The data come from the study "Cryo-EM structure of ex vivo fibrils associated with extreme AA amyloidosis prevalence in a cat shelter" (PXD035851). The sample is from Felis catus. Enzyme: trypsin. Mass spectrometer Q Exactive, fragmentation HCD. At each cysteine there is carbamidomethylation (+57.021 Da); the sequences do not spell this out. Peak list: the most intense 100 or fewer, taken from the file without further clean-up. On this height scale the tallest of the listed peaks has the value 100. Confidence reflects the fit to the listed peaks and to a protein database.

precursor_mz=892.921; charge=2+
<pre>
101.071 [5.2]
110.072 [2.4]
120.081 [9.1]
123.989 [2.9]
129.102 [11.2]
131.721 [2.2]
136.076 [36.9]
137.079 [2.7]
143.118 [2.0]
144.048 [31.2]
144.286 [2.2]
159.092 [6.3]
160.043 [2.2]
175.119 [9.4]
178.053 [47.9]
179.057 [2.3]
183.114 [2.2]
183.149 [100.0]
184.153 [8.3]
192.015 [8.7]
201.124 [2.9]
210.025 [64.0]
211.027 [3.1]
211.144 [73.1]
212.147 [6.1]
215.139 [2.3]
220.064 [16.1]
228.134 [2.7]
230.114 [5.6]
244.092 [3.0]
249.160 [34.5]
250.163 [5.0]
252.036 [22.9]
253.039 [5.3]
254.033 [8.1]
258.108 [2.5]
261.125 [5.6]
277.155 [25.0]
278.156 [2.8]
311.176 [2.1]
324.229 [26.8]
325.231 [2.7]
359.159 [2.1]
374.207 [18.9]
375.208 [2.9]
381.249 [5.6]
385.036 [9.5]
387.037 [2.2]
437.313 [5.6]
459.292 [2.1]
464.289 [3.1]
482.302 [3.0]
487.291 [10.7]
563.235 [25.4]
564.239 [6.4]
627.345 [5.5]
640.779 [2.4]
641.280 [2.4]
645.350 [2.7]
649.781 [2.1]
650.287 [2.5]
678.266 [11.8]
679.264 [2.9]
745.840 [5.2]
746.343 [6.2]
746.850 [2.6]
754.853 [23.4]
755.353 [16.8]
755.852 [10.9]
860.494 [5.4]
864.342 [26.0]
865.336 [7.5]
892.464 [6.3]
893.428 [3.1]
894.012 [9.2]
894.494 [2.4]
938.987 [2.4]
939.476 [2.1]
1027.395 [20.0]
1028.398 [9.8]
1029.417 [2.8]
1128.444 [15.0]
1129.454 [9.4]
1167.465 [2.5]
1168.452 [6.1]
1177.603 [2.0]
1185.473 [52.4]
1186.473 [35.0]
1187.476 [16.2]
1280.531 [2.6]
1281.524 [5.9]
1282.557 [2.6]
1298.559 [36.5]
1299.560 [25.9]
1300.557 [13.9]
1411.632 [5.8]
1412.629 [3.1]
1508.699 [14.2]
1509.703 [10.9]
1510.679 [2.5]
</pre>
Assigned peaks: 175.119 [y1] | 563.235 [y4] | 678.266 [y5] | 864.342 [y6] | 1027.395 [y7] | 1128.444 [y8] | 1185.473 [y9] | 1298.559 [y10] | 649.781 [y10^2] | 1411.632 [y11] | 1508.699 [y12] | 754.853 [y12^2] | 277.155 [b2] | 374.207 [b3] | 487.291 [b4] | 1167.465 [y9-H2O] | 1168.452 [y9-NH3] | 1280.531 [y10-H2O] | 1281.524 [y10-NH3] | 640.779 [y10-H2O^2] | 745.840 [y12-H2O^2] | 746.343 [y12-NH3^2] | 249.160 [a2] | 183.149 [internal PI-CO] | 211.144 [internal PI] | 261.125 [internal YP] | 324.229 [internal PIL] | 381.249 [internal PILG] | 136.076 [immonium Y] | 159.092 [immonium W] | 137.079 [immonium Y M+1] | 184.153 [internal PI-CO M+1] | 212.147 [internal PI M+1] | 250.163 [a2 M+1] | 278.156 [b2 M+1] | 325.231 [internal PIL M+1] | 375.208 [b3 M+1] | 564.239 [y4 M+1] | 641.280 [y10-H2O^2 M+1] | 650.287 [y10^2 M+1] | 679.264 [y5 M+1] | 746.850 [y12-NH3^2 M+1] | 755.353 [y12^2 M+1] | 755.852 [y12^2 M+2] | 1028.398 [y7 M+1] | 1129.454 [y8 M+1] | 1186.473 [y9 M+1] | 1187.476 [y9 M+2] | 1299.560 [y10 M+1] | 1300.557 [y10 M+2] | 1412.629 [y11 M+1] | 1509.703 [y12 M+1]
Top hit: IYPILGTYWDNCNR (very high, 99%)
Modifications: only the fixed ones; Chemical formula: C81H117N21O23S; Matched intensity: 70%; Backbone bonds with an ion: 10 of 13; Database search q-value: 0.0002; Organism: Felis catus; Order not shown by the fragments: I1-Y2, N11-N13